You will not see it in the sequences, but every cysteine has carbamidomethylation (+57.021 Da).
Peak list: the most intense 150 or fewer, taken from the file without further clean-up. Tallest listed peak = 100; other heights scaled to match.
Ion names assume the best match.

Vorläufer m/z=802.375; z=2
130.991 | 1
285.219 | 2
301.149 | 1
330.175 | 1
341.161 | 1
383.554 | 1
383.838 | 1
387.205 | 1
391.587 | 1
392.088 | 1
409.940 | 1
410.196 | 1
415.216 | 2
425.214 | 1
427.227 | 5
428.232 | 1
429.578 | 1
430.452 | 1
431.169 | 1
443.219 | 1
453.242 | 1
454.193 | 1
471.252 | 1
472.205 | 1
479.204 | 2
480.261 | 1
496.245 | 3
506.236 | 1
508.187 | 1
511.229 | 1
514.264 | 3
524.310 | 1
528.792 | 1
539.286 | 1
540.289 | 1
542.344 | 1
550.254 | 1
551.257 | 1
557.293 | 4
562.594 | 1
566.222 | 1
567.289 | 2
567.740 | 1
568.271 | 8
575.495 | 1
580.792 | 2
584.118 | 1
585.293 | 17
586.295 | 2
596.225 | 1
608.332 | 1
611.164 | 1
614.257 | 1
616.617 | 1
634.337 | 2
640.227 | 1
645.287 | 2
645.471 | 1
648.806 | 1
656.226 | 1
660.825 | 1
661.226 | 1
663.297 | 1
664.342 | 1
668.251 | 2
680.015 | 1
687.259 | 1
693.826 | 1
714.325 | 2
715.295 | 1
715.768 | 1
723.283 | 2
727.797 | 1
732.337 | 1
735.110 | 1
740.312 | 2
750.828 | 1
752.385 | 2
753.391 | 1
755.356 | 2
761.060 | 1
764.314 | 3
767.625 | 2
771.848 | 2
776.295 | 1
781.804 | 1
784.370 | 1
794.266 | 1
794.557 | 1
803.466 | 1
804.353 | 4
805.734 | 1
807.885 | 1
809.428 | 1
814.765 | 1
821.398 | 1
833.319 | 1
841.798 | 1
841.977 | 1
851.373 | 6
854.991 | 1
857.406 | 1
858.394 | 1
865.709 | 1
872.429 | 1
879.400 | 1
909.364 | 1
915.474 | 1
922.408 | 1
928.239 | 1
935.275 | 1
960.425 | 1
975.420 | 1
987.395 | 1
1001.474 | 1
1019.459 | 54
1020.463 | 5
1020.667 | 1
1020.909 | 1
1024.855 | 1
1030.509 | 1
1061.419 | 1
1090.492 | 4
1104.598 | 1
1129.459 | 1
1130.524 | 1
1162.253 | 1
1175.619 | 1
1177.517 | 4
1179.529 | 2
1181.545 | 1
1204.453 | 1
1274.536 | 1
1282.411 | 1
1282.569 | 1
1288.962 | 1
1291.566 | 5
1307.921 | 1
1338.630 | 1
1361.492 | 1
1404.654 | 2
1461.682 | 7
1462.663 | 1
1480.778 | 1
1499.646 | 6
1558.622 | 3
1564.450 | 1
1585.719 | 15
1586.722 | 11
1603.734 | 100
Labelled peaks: y9 (851.373) | y10 +A (922.408) | y11 +P (1019.459) | y12 +A (1090.492) | y13 +S (1177.517) | y14 +N (1291.566) | y15 +L (1404.654) | y16 +G (1461.682) | b5 (427.227) | b6 +S (514.264) | b7 +A (585.293) | y14-NH3 (1274.536) | y15-H2O²⁺ (693.826) | b5-NH3 (410.196) | b6-H2O (496.245) | b7-H2O (567.289) | b7-NH3 (568.271) | b8-H2O (664.342) | b15-NH3 (1282.569) | b5 13C (428.232) | b7 13C (586.295) | y11 13C (1020.463)
Top candidate: AAGLNSAPASSGDEAGTK - high
Modifications: none
Molecular formula: C64H106N20O28
Theoretical neutral mass: 1602.7485 Da
Share of listed intensity explained: 35%
Backbone bonds with an ion: 8 of 17
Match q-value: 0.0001

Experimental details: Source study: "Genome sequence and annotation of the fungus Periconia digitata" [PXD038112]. The sample originates from Periconia digitata. Protein cleavage by trypsin. The mass spectrometer was timsTOF Pro.